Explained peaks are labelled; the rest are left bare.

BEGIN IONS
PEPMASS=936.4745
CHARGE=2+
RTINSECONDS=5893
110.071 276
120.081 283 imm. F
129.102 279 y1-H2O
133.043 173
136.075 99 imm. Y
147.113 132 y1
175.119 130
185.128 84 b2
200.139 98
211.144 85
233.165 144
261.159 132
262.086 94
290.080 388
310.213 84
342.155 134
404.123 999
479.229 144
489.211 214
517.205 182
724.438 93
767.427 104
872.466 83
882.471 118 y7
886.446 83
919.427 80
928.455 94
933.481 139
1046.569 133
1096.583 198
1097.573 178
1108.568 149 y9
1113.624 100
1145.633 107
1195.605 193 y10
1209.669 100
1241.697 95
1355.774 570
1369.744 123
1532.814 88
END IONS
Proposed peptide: LASEYLSPEEMVTFKK
Posterior probability: 90%
Mods: none
Formula: C85H134N18O27S
Precursor mass error: -2.2 ppm
Bonds covered: 5 of 15
Protein match: U4/U6.U5 tri-snRNP-associated protein 1 (Sart1, Q9Z315)
Protein positions: 386-401
Organism: Mus musculus
Stretches of unproven order: L1-A2, S3-L6, P8-E9, E10-K15

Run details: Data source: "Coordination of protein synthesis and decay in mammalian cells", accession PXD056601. Sample origin: Mus musculus. The digestion used trypsin. The fragmentation method was HCD, and the measurements were made on Orbitrap Exploris 480.